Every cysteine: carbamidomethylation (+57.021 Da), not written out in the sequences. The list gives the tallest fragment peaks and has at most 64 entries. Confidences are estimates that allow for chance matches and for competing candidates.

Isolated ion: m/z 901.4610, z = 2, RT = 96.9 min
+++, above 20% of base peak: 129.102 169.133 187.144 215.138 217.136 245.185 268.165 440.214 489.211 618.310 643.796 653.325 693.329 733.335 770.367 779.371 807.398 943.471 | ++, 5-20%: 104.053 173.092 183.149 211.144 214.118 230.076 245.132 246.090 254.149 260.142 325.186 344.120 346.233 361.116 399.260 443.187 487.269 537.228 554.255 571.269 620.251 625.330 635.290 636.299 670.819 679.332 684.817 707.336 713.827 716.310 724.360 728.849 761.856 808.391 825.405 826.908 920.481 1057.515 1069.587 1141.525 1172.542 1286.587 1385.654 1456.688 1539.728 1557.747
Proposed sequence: LMKNMDPLNDNVATLL (99%)
PTMs: none
Elemental formula: C77H132N20O25S2
Mass error: -2.2 ppm
Explained intensity: 73%
Cleavages seen: 11 of 15
Protein match: Myosin-10 (MYH10, P35580)
Residues: 592-607
Residues the ladder does not order: L1-M2, K3-N4, P7-L8
Peaks accounted for:
ion	m/z
imm. M	104.05
internal AT	173.09
internal PL-CO	183.15
internal TL-CO	187.14
internal PL	211.14
internal NV	214.12
internal TL	215.14
a2	217.14
internal ND	230.08
b2	245.13
y2	245.19
internal NM	246.09
internal MK	260.14
internal PLN	325.19
internal NDN	344.12
y3	346.23
internal NMD	361.12
y4-H2O	399.26
internal DPLN	440.21
internal NDNV	443.19
b4	487.27
internal KNMD	489.21
internal PLNDN	554.26
b5	618.31
b11++	643.80
internal PLNDNV	653.33
b12-NH3++	684.82
b12++	693.33
b6-NH3	716.31
b13++	728.85
b6	733.34
b14-H2O++	770.37
b14++	779.37
b15-H2O++	826.91
b8	943.47
b9	1057.52
y10	1069.59
b10	1172.54
b11	1286.59
b12	1385.65
b13	1456.69
b14-H2O	1539.73
b14	1557.75

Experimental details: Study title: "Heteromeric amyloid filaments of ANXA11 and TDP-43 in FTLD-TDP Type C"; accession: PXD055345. Material from Homo sapiens was analysed. Sample details: material: prefrontal cortex, sarkosyl-insoluble filament extract; clinical group: FTLD-TDP type C; extract: sarkosyl-insoluble, chymotrypsin digest; fraction: 1. Protease for the digest: chymotrypsin. Fragmentation: HCD; instrument: Q Exactive Plus.